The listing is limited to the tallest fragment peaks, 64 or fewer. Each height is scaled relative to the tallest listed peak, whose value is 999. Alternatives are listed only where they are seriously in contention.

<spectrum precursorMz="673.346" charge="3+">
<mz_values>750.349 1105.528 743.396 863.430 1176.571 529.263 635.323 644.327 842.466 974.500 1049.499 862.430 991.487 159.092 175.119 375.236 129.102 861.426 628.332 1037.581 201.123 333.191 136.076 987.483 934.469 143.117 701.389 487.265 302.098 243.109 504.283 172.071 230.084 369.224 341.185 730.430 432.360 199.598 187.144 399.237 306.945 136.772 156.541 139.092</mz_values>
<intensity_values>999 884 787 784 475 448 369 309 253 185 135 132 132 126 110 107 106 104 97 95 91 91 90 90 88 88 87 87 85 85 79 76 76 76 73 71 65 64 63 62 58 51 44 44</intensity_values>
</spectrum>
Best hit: TIKN[+0.9840]DAVVAGGGAIDMEISR (fairly confident, 90%)
Chemical formula: C84H144N24O31S; From protein: T-complex protein 1 subunit eta (LOC113507248, A0A7E5WZQ1); Residues: 399-418; Protein's organism: Trichoplusia ni; Neutral mass: 2017.016 Da
Fragment assignments:
GGG internal 172.071
y_1 175.119
a_2 187.144
IS internal 201.123
AGGG internal 243.109
N[+0.9840]DA internal 302.098
y_3 375.236
y_4 504.283
y_5 635.323
b_6 644.327
b_7 743.396
y_6 750.349
b_8 842.466
y_7 863.430
y_8 934.469
y_9 991.487
y_11 1105.528
y_12 1176.571

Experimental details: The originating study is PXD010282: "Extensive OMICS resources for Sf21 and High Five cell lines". Species listed for the study: Spodoptera frugiperda and Trichoplusia ni. Recorded for this sample: strain: High Five; material: cells; extract: tryptic peptides, high pH reversed-phase prefractionated; method: MaxQuant Andromeda peak list, HCD FTMS. Digested with trypsin. Peaks come from MaxQuant's processed lists, in which most multiply charged fragments are given as 1+.